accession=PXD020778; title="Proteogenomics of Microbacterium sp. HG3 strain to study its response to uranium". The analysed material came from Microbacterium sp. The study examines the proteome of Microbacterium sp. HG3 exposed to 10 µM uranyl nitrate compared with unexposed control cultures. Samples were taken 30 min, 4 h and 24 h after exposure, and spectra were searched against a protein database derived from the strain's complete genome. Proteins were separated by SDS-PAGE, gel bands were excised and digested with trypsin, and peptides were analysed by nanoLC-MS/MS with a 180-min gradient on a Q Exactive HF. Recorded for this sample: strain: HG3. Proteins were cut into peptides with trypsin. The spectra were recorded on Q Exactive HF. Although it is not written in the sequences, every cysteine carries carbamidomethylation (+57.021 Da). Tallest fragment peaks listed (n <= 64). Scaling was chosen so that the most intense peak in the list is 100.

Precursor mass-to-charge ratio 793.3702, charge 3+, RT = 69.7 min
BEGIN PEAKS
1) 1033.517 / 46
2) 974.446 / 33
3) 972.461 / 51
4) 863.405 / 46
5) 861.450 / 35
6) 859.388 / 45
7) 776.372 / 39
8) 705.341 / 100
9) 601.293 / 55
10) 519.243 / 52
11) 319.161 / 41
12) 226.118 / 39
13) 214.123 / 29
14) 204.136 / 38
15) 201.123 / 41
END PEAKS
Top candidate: KWDGWDALTENAQSASVAEDGK (prob. 90%)
PTMs: none
Monoisotopic mass: 2377.0822 Da
Mass error: +2.7 ppm
Explained intensity: 72%
Bond coverage: 8 of 21
Precursor neutral mass: 2377.089 Da
Stretches of unproven order: K1-A7, T9-Q13, S16-V17, A18-E19, G21-K22
Peaks accounted for:
204.14: y2
319.16: y3
519.24: y5
705.34: y7
776.37: y8
863.41: y9
859.39: b7
972.46: b8
601.29: y6-NH3
974.45: y10-NH3